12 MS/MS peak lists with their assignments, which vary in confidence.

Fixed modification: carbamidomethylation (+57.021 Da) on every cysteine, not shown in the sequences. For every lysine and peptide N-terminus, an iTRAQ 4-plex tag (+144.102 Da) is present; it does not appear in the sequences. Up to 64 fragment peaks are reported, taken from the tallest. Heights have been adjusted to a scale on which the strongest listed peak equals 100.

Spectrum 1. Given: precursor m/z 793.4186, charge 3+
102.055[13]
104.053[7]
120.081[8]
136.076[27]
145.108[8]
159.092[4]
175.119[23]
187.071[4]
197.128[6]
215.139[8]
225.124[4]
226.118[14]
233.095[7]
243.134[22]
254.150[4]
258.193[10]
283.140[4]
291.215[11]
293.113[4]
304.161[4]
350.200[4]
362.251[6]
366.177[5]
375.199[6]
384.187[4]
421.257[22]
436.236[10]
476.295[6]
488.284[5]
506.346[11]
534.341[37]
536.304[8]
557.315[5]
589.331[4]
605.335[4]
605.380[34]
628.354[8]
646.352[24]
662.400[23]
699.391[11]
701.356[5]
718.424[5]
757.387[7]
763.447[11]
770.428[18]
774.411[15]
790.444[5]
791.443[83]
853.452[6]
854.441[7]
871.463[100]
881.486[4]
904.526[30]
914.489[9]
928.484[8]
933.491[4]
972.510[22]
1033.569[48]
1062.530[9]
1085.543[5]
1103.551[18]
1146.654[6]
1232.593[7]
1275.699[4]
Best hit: LYLAGELELEMTPQGTLAER
Confidence in the match: 99%
Next best: none in contention
Modified residues: only the fixed ones
Monoisotopic mass: 2377.2321 Da
Mass error: +0.8 ppm
Explained intensity: 82%
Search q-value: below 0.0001
Order not shown by the fragments: none
Peak assignments: immonium E at 102.055 | immonium M at 104.053 | immonium Y at 136.076 | cleaved tag at 145.108 | y1 at 175.119 | GE internal at 187.071 | TL-H2O internal at 197.128 | TL internal at 215.139 | EL-H2O internal at 225.124 | PQ internal at 226.118 | MT internal at 233.095 | EL internal at 243.134 | b1 at 258.193 | PQG internal at 283.140 | y2 at 304.161 | y3 at 375.199 | TPQG internal at 384.187 | b2 at 421.257 | y8++ at 436.236 | y4 at 488.284 | a3 at 506.346 | b3 at 534.341 | y5 at 589.331 | b4 at 605.380 | y6 at 646.352 | b5 at 662.400 | y7-NH3 at 757.387 | a6 at 763.447 | y7 at 774.411 | b6 at 791.443 | y8-H2O at 853.452 | y8-NH3 at 854.441 | y8 at 871.463 | b7 at 904.526 | y9 at 972.510 | b8 at 1033.569 | y10-H2O at 1085.543 | y10 at 1103.551 | b9 at 1146.654 | y11 at 1232.593 | b10 at 1275.699

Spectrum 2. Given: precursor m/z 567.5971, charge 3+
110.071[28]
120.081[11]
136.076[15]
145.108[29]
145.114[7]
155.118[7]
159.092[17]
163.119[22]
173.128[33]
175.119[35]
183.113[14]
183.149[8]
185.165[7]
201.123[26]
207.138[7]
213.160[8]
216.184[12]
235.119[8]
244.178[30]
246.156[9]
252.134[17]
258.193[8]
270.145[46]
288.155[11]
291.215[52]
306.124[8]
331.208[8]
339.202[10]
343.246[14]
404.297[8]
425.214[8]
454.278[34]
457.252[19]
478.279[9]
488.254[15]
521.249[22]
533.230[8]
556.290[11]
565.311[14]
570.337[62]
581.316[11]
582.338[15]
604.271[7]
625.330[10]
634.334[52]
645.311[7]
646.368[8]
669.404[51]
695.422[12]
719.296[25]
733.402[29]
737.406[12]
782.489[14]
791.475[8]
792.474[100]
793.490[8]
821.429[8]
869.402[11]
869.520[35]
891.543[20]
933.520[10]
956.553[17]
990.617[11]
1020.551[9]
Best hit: LMM(ox)LQSCSGPTCR
Confidence in the match: 25%
Next best: LM(ox)MLQSCSGPTCR (20%); none of these (55%)
Peak assignments, taking the likeliest candidate: cleaved tag at 145.108 | y1 at 175.119 | b1 at 258.193

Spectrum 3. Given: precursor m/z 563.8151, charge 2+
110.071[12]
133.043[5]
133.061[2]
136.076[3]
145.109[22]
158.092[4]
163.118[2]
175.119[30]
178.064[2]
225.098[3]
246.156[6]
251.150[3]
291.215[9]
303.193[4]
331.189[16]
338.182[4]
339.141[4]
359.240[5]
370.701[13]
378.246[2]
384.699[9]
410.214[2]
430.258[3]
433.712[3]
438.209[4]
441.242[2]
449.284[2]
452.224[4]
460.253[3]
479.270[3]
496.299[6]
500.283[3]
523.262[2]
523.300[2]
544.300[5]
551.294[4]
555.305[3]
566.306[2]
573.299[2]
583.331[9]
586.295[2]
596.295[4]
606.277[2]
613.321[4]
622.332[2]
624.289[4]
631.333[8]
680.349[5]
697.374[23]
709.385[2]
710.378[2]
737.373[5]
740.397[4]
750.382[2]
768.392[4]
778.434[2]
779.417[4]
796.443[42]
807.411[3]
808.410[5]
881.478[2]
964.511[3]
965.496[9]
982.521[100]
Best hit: WVNSHLAR
Confidence in the match: 99%
Next best: none in contention
Modified residues: only the fixed ones
Monoisotopic mass: 1125.6165 Da
Mass error: -0.8 ppm
Explained intensity: 56%
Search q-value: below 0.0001
Order not shown by the fragments: none
Peak assignments: immonium H at 110.071 | cleaved tag at 145.109 | y1-NH3 at 158.092 | y1 at 175.119 | SH internal at 225.098 | y2 at 246.156 | HL internal at 251.150 | a1 at 303.193 | b1 at 331.189 | SHL internal at 338.182 | NSH internal at 339.141 | y3 at 359.240 | b5++ at 384.699 | b2 at 430.258 | VNSH internal at 438.209 | b6++ at 441.242 | NSHL internal at 452.224 | y4-NH3 at 479.270 | y4 at 496.299 | b3 at 544.300 | p-NH3++ at 555.305 | y5-NH3 at 566.306 | y5 at 583.331 | b4-H2O at 613.321 | b4 at 631.333 | y6-NH3 at 680.349 | y6 at 697.374 | a5 at 740.397 | b5-H2O at 750.382 | b5 at 768.392 | y7-H2O at 778.434 | y7-NH3 at 779.417 | y7 at 796.443 | b6 at 881.478

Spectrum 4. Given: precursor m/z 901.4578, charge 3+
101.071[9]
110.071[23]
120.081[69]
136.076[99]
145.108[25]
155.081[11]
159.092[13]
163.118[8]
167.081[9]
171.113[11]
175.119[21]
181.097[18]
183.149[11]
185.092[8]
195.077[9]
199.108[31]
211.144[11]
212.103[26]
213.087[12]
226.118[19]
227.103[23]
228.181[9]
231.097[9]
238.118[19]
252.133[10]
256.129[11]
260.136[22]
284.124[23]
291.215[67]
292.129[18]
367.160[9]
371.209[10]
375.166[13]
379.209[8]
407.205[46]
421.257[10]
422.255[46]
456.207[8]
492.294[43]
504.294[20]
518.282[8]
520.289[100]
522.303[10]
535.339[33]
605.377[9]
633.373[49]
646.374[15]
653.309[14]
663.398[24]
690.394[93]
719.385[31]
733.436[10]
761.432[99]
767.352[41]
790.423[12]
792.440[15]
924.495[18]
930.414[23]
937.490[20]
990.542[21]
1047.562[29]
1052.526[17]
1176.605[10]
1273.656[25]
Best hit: DFLLGAYQTEFPEGPTEQLMK
Confidence in the match: 99%
Next best: none in contention
Modified residues: only the fixed ones
Monoisotopic mass: 2701.3553 Da
Mass error: -1.4 ppm
Explained intensity: 74%
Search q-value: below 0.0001
Organism: Mus musculus
Order not shown by the fragments: Q8-F11, P15-T16
Peak assignments: immonium Q at 101.071 | immonium F at 120.081 | immonium Y at 136.076 | cleaved tag at 145.108 | GP internal at 155.081 | LG internal at 171.113 | PT-H2O internal at 181.097 | PT internal at 199.108 | TE-H2O internal at 213.087 | PE internal at 227.103 | TE internal at 231.097 | GPT-H2O internal at 238.118 | GPT internal at 256.129 | b1 at 260.136 | PEG internal at 284.124 | y1 at 291.215 | YQ internal at 292.129 | a2 at 379.209 | b2 at 407.205 | y2 at 422.255 | PTEQ internal at 456.207 | a3 at 492.294 | b3 at 520.289 | y3 at 535.339 | a4 at 605.377 | b4 at 633.373 | y4-NH3 at 646.374 | y4 at 663.398 | b5 at 690.394 | a6 at 733.436 | b6 at 761.432 | y5 at 792.440 | b7 at 924.495 | y7 at 990.542 | y8 at 1047.562 | y9 at 1176.605 | y10 at 1273.656

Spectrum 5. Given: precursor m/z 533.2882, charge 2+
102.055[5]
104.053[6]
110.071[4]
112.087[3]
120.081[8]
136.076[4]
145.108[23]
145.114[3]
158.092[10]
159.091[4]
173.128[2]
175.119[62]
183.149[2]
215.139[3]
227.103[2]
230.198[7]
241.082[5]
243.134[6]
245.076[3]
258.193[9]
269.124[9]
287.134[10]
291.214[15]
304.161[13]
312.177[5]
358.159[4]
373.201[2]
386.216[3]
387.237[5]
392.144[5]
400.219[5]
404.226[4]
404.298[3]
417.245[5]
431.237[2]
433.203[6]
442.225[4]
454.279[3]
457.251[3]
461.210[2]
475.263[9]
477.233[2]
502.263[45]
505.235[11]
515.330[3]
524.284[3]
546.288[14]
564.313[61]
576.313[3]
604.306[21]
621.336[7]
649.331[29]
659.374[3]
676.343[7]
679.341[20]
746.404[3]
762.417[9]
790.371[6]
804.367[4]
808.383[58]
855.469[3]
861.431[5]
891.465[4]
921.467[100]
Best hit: IEDFLER
Confidence in the match: 99%
Next best: none in contention
Modified residues: only the fixed ones
Monoisotopic mass: 1064.5624 Da
Mass error: -0.5 ppm
Explained intensity: 60%
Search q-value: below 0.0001
Organism: Mus musculus
Order not shown by the fragments: none
Peak assignments: immonium E at 102.055 | immonium R-NH3 at 112.087 | immonium F at 120.081 | cleaved tag at 145.108 | y1-NH3 at 158.092 | y1 at 175.119 | LE-CO internal at 215.139 | a1 at 230.198 | LE internal at 243.134 | ED internal at 245.076 | b1 at 258.193 | y2-NH3 at 287.134 | y2 at 304.161 | b2 at 387.237 | EDF internal at 392.144 | y3-NH3 at 400.219 | y3 at 417.245 | b3 at 502.263 | p-H2O++ at 524.284 | y4 at 564.313 | a4 at 621.336 | b4 at 649.331 | y5 at 679.341 | b5 at 762.417 | y6-H2O at 790.371 | y6 at 808.383 | b6 at 891.465

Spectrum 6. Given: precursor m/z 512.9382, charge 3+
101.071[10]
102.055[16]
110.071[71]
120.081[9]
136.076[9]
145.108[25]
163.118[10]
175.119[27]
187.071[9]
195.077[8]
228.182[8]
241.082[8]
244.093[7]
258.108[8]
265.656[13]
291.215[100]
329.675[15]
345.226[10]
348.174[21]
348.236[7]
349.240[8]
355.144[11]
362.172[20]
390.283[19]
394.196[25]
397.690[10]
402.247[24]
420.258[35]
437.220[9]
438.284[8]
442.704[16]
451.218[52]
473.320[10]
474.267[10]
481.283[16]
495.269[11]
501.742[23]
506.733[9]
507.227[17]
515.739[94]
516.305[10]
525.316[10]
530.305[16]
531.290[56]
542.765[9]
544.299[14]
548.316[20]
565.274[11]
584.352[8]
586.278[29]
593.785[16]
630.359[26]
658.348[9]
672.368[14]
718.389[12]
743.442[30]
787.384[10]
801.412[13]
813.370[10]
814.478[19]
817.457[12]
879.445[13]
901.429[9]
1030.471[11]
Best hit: SPPCHALGVGLER
Confidence in the match: 95%
Next best: none in contention
Modified residues: only the fixed ones
Monoisotopic mass: 1535.8000 Da
Mass error: -4.7 ppm
Explained intensity: 24%
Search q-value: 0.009
Organism: Mus musculus
Order not shown by the fragments: S1-C4, G8-V9, G10-E12
Peak assignments: immonium E at 102.055 | immonium H at 110.071 | cleaved tag at 145.108 | y1 at 175.119 | PPC internal at 355.144 | b5++ at 362.172 | b6++ at 397.690 | y4 at 474.267 | b4 at 586.278 | y6 at 630.359 | y7 at 743.442 | y8 at 814.478

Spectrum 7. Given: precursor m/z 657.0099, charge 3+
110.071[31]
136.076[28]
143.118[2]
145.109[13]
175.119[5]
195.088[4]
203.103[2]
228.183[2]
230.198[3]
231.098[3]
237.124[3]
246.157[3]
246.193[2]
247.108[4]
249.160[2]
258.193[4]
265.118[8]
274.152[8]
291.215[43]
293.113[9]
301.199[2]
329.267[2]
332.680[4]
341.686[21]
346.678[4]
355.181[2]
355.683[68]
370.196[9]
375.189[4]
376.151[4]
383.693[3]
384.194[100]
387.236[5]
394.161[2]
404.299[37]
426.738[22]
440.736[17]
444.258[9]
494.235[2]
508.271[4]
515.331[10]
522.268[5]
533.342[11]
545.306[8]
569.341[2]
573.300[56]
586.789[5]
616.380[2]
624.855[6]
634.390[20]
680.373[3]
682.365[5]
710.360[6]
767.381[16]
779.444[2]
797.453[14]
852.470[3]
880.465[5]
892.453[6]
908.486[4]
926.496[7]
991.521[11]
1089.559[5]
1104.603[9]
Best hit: ELGEHGLYEYTELK
Confidence in the match: 99%
Next best: none in contention
Modified residues: only the fixed ones
Monoisotopic mass: 1968.0084 Da
Mass error: -0.3 ppm
Explained intensity: 82%
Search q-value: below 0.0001
Order not shown by the fragments: none
Peak assignments: immonium H at 110.071 | immonium Y at 136.076 | cleaved tag at 145.109 | HG internal at 195.088 | TE-CO internal at 203.103 | TE internal at 231.098 | YT-CO internal at 237.124 | a1 at 246.157 | YT-H2O internal at 247.108 | YT internal at 265.118 | b1 at 274.152 | y1 at 291.215 | YE internal at 293.113 | b5-H2O++ at 346.678 | b5++ at 355.683 | b6-H2O++ at 375.189 | EYT-H2O internal at 376.151 | b6++ at 384.194 | b2 at 387.236 | EYT internal at 394.161 | y2 at 404.299 | b7++ at 440.736 | b3 at 444.258 | y3-H2O at 515.331 | b8++ at 522.268 | y3 at 533.342 | a4 at 545.306 | b4 at 573.300 | b9++ at 586.789 | y4-H2O at 616.380 | y4 at 634.390 | a5 at 682.365 | b5 at 710.360 | b6 at 767.381 | y5-H2O at 779.444 | y5 at 797.453 | a7 at 852.470 | b7 at 880.465 | y6-H2O at 908.486 | y6 at 926.496 | y7 at 1089.559

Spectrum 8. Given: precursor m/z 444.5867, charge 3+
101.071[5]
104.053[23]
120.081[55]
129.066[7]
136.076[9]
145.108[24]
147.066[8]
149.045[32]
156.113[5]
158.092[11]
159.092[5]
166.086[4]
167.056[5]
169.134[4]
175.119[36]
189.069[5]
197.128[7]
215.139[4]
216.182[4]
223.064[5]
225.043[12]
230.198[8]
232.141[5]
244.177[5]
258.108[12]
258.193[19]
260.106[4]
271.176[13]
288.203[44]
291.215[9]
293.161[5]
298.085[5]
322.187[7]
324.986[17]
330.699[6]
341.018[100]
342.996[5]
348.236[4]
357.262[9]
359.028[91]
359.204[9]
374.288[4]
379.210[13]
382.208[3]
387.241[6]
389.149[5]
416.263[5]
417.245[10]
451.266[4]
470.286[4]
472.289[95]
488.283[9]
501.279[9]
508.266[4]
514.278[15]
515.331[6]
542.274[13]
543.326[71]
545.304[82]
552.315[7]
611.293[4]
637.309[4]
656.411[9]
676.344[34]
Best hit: LVDALMGAEIR
Confidence in the match: 99%
Next best: none in contention
Modified residues: only the fixed ones
Monoisotopic mass: 1330.7401 Da
Mass error: -1.3 ppm
Explained intensity: 51%
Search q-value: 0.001
Organism: Mus musculus
Order not shown by the fragments: none
Peak assignments: GA-CO internal at 101.071 | immonium M at 104.053 | GA internal at 129.066 | cleaved tag at 145.108 | y1-NH3 at 158.092 | y1 at 175.119 | MG internal at 189.069 | a1 at 230.198 | GAE internal at 258.108 | b1 at 258.193 | MGA internal at 260.106 | y2-NH3 at 271.176 | y2 at 288.203 | b2 at 357.262 | MGAE internal at 389.149 | y3 at 417.245 | b3 at 472.289 | y4 at 488.283 | a4 at 515.331 | b4 at 543.326 | y5 at 545.304 | b5 at 656.411 | y6 at 676.344

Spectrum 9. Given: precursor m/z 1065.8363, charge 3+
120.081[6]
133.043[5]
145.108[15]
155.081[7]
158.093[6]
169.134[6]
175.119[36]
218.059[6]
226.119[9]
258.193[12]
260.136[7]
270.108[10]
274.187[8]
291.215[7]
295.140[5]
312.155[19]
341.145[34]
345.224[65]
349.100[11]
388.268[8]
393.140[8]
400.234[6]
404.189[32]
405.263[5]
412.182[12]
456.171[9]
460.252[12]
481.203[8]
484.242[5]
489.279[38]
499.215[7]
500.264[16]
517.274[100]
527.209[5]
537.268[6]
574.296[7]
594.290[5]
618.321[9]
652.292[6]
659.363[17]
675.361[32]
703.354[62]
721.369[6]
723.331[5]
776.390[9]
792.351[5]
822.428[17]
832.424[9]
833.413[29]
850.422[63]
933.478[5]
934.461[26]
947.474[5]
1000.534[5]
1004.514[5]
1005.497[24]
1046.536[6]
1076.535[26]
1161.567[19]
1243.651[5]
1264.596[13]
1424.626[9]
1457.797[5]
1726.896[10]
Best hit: DSGLWFPVDPGADASLCGMAATGASGTNAVR
Confidence in the match: 90%
Next best: none in contention
Modified residues: only the fixed ones
Monoisotopic mass: 3194.4883 Da
Mass error: -0.4 ppm
Explained intensity: 67%
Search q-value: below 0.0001
Organism: Mus musculus
Order not shown by the fragments: S2-G3, P10-A20, G23-N28
Peak assignments: immonium F at 120.081 | immonium C(cam) at 133.043 | cleaved tag at 145.108 | PG internal at 155.081 | y1-NH3 at 158.093 | y1 at 175.119 | CG internal at 218.059 | PGA internal at 226.119 | b1 at 260.136 | DPG internal at 270.108 | y2 at 274.187 | PVD internal at 312.155 | DPGA internal at 341.145 | y3 at 345.224 | CGM internal at 349.100 | b3 at 404.189 | PGADA internal at 412.182 | a4 at 489.279 | PGADAS internal at 499.215 | b4 at 517.274 | PVDPGA internal at 537.268 | a5 at 675.361 | b5 at 703.354 | a6 at 822.428 | y9 at 832.424 | b6 at 850.422 | y10 at 933.478 | b7 at 947.474 | y11 at 1004.514 | b8 at 1046.536 | b9 at 1161.567

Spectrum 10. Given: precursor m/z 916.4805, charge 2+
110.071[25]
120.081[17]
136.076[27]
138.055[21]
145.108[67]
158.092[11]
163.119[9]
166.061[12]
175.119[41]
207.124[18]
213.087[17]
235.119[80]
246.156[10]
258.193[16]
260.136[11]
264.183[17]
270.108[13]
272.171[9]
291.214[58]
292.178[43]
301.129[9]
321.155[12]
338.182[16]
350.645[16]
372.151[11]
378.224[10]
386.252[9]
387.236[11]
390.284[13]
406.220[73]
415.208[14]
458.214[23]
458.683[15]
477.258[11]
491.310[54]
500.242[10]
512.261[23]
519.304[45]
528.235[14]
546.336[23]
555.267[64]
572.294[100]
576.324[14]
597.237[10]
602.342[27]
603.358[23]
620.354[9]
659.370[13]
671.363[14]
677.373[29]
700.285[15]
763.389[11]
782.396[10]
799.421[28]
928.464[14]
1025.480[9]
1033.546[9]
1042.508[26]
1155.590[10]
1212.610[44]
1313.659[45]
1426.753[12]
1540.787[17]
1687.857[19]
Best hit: FNLTGLNEQVPHYR
Confidence in the match: 99%
Next best: none in contention
Modified residues: only the fixed ones
Monoisotopic mass: 1830.9499 Da
Mass error: -1.9 ppm
Explained intensity: 72%
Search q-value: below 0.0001
Order not shown by the fragments: P11-H12
Peak assignments: immonium H at 110.071 | immonium F at 120.081 | immonium Y at 136.076 | cleaved tag at 145.108 | y1-NH3 at 158.092 | y1 at 175.119 | PH-CO internal at 207.124 | PH internal at 235.119 | a1 at 264.183 | b1 at 292.178 | HY internal at 301.129 | y2-NH3 at 321.155 | y2 at 338.182 | NEQ internal at 372.151 | a2 at 378.224 | b2 at 406.220 | y3-NH3 at 458.214 | a3 at 491.310 | b3 at 519.304 | y4-NH3 at 555.267 | y4 at 572.294 | b4-H2O at 602.342 | b4 at 620.354 | b5-H2O at 659.370 | y5 at 671.363 | b5 at 677.373 | y6-NH3 at 782.396 | y6 at 799.421 | y7 at 928.464 | y8-NH3 at 1025.480 | b8 at 1033.546 | y8 at 1042.508 | y9 at 1155.590 | y10 at 1212.610 | y11 at 1313.659 | y12 at 1426.753 | y13 at 1540.787

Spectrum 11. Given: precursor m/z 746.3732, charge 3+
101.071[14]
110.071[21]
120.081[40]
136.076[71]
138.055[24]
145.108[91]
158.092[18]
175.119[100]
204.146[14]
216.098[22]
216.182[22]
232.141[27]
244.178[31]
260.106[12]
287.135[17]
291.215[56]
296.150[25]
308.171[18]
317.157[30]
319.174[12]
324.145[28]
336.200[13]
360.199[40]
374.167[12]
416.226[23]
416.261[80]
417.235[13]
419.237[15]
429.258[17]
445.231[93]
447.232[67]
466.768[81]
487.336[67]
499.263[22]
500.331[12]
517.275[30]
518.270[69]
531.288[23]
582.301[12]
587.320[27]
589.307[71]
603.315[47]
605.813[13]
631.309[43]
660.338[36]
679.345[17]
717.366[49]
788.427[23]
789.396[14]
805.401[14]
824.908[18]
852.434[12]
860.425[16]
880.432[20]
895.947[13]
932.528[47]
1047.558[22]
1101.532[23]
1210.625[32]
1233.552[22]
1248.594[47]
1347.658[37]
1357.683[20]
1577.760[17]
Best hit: SSQAAAGYFYDKEDQIR
Confidence in the match: 99%
Next best: none in contention
Modified residues: only the fixed ones
Monoisotopic mass: 2236.1004 Da
Mass error: -1.2 ppm
Explained intensity: 58%
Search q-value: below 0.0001
Organism: Mus musculus
Order not shown by the fragments: Q15-I16
Peak assignments: immonium Q at 101.071 | immonium F at 120.081 | immonium Y at 136.076 | cleaved tag at 145.108 | y1-NH3 at 158.092 | y1 at 175.119 | a1 at 204.146 | SQ internal at 216.098 | b1 at 232.141 | SQA internal at 287.135 | b2 at 319.174 | y3 at 416.261 | a3 at 419.237 | b3 at 447.232 | y6++ at 466.768 | DKE-H2O internal at 499.263 | DKE internal at 517.275 | b4 at 518.270 | y4 at 531.288 | b5 at 589.307 | y8++ at 605.813 | b6 at 660.338 | y9++ at 679.345 | b7 at 717.366 | b12++ at 789.396 | y12++ at 824.908 | a8 at 852.434 | y13++ at 860.425 | b8 at 880.432 | y14++ at 895.947 | y6 at 932.528 | y7 at 1047.558 | y8 at 1210.625 | y9 at 1357.683

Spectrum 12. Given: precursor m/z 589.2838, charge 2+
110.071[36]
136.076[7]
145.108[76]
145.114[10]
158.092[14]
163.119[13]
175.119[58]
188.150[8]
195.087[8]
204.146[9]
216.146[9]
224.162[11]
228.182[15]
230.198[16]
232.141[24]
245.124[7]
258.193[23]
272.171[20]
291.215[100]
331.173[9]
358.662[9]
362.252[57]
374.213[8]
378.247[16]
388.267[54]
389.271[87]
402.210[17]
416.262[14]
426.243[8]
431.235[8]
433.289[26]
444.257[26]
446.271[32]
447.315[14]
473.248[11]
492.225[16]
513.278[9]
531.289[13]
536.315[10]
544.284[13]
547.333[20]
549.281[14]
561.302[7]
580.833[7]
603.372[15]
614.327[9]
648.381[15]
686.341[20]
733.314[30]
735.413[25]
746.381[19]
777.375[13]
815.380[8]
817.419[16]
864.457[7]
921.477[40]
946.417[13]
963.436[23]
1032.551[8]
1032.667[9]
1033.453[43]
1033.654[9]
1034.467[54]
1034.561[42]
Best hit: SMEHSMVGR
Confidence in the match: 99%
Next best: none in contention
Modified residues: only the fixed ones
Monoisotopic mass: 1176.5501 Da
Mass error: +2.5 ppm
Explained intensity: 21%
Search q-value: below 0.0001
Order not shown by the fragments: M6-V7
Peak assignments: immonium H at 110.071 | cleaved tag at 145.108 | y1-NH3 at 158.092 | y1 at 175.119 | a1 at 204.146 | b1 at 232.141 | b5++ at 358.662 | b3 at 492.225 | y5 at 549.281 | y6 at 686.341 | y7 at 815.380 | b7 at 946.417

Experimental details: Material from Mus musculus was analysed. Recorded for this sample: material: sperm; itraq mix: Cmtm4 knockout and wild type. Peptides were generated by digestion with trypsin. MS/MS acquired on Q Exactive.